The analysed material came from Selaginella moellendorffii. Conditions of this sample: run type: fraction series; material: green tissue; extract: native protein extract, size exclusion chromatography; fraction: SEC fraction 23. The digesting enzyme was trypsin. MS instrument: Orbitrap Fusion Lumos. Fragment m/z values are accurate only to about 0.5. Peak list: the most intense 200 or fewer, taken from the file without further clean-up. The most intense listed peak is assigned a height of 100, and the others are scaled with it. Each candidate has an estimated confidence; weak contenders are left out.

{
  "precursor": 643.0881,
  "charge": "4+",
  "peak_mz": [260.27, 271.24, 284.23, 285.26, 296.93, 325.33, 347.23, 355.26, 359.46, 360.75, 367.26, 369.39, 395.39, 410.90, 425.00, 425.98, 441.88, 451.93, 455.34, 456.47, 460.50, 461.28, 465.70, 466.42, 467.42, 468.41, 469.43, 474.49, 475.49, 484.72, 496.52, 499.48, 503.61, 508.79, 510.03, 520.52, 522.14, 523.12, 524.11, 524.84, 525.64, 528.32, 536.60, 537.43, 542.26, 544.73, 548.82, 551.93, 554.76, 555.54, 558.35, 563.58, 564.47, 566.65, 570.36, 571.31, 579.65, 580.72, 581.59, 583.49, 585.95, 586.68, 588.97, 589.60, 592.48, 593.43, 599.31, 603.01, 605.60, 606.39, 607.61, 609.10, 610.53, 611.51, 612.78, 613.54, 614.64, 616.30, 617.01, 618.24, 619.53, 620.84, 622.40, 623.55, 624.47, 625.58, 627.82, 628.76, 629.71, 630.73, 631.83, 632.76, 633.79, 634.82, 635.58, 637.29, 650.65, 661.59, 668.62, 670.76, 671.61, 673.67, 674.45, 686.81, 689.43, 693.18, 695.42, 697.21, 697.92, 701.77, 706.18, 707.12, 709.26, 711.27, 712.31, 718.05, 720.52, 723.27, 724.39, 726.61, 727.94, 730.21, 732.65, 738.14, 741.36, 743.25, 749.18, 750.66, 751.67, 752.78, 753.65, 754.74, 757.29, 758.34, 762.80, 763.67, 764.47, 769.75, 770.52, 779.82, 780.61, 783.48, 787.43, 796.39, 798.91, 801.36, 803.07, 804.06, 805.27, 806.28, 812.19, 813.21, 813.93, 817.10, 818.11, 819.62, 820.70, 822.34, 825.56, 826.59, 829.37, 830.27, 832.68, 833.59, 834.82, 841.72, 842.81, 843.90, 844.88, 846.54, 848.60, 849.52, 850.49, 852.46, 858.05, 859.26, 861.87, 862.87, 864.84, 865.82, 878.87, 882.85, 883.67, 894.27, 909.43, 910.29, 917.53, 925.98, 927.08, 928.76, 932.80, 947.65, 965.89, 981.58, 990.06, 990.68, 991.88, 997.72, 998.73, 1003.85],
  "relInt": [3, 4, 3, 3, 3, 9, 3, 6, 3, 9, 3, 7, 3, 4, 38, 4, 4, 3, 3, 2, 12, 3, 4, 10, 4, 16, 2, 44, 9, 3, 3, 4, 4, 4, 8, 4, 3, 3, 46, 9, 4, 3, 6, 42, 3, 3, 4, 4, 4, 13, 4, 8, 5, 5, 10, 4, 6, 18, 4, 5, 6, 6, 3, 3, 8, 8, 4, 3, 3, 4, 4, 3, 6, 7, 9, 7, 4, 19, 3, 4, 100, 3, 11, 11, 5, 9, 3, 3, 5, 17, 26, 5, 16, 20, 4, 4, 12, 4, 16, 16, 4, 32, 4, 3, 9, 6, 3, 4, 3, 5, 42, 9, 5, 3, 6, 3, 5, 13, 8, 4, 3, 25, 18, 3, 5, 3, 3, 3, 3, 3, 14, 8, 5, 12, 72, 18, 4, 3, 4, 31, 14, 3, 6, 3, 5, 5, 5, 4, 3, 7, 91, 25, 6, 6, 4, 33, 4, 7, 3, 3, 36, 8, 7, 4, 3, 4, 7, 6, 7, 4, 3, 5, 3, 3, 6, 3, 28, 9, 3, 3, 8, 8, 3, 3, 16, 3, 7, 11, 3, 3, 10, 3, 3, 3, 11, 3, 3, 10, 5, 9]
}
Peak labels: 670.76 [y12++] | 706.18 [y13++ +A] | 812.19 [y15++ +VI] | 861.87 [y16++ +V] | 925.98 [y17++ +Q] | 325.33 [b6++] | 360.75 [b7++ +A] | 425.00 [b8++ +Q] | 474.49 [b9++ +V] | 524.11 [b10++ +V] | 616.30 [b12++ +IA] | 673.67 [b13++ +D] | 723.27 [b14++ +V] | 909.43 [b17++ +QDE] | 622.40 [y6-H2O] | 762.80 [y14++ or y22+++]
Match: HFVAHGAQVVIADVQDELGSHLAR
Match probability: 0.99
Not ruled out: none in contention
PTMs: none
Formula: C113H177N35O34
Mass error: +1.4 ppm
Intensity explained: 28%
Cleavages seen: 10 of 23
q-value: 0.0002
Measured neutral mass: 2568.323 Da